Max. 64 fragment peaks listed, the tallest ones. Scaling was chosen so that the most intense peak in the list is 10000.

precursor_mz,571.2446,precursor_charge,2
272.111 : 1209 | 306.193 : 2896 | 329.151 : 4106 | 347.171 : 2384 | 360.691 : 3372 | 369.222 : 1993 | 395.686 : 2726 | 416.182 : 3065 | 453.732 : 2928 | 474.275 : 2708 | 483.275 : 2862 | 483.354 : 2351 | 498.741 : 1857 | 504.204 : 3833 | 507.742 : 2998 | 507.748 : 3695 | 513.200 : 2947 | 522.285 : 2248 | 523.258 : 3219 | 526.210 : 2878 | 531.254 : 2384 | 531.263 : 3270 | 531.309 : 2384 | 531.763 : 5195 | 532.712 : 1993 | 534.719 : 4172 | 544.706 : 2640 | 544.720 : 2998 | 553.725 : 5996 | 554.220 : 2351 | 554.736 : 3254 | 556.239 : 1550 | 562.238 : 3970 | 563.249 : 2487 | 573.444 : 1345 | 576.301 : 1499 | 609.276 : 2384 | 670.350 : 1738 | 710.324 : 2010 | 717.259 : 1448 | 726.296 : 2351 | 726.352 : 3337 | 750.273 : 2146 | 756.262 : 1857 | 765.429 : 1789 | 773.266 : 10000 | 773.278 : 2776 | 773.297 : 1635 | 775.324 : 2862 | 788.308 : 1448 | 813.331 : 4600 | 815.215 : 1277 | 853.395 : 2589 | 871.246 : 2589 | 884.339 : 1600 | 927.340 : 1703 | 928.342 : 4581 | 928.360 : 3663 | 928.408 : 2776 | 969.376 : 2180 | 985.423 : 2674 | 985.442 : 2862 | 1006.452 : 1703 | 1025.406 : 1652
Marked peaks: 369.222: y3, 483.275: y5, 726.296: y6, 813.331: y7, 928.360: y8, 329.151: b3, 416.182: b4, 773.266: b7, 562.238: precursor-H2O^2
Best hit: GRDSY[Phospho]GGPPR
Estimated probability: 0.99
Alternatives: -
Mods: phosphorylation on Y5 | Chemical formula: C44H69N16O18P | Theoretical neutral mass: 1140.4713 Da | Precursor mass error: +2.9 ppm | Intensity explained: 21% | Backbone bonds with an ion: 5 of 9 | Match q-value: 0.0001 | Residues whose order the peaks leave open: G1-R2, P8-R10

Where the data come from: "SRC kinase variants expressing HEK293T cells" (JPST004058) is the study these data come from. The sample was prepared from Homo sapiens. Conditions of this sample: strain: HEK293T; material: cell lysate; extract: TiO2 phosphopeptide enrichment. Protease used: trypsin.